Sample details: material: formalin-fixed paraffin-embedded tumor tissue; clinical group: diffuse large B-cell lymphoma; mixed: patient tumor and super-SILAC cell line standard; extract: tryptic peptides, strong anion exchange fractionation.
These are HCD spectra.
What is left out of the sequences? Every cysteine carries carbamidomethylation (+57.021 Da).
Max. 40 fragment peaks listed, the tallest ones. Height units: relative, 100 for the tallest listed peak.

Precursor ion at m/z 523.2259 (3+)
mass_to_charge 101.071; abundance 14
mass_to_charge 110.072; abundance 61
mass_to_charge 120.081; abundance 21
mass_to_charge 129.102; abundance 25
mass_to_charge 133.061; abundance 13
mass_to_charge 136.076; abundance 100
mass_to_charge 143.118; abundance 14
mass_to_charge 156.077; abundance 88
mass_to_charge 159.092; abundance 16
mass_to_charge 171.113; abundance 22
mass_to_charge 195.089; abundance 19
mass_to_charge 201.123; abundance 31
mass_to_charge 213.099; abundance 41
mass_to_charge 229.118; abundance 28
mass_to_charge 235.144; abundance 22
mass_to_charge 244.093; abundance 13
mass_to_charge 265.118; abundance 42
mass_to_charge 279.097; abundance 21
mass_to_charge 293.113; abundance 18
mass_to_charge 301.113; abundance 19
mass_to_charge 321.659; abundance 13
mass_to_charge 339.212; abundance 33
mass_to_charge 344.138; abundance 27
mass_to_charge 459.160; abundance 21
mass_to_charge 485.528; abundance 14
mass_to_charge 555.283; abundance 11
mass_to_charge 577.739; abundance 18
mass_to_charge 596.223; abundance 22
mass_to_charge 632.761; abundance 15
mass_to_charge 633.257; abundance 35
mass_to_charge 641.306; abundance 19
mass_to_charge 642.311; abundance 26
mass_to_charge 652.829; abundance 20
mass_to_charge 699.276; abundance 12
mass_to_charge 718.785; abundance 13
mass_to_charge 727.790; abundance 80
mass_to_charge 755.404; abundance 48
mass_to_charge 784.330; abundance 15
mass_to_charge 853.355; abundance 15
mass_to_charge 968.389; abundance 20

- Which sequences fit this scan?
  1) IGDQWDKQ(deam)HDMGH, very high

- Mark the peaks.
  156.077 y1 | 213.099 y2 | 344.138 y3 | 459.160 y4 | 596.223 y5 | 853.355 y7 | 968.389 y8 | 577.739 y9^2+ | 699.276 y11^2+ | 727.790 y12^2+ | 485.528 y12^3+ | 171.113 b2 | 195.089 y2-H2O | 632.761 y10-H2O^2+ | 633.257 y10-NH3^2+ | 718.785 y12-H2O^2+ | 143.118 a2 | 784.330 p^2+ | 244.093 int(DQ) | 301.113 int(GDQ) | 101.071 imm Q | 110.072 imm H | 159.092 imm W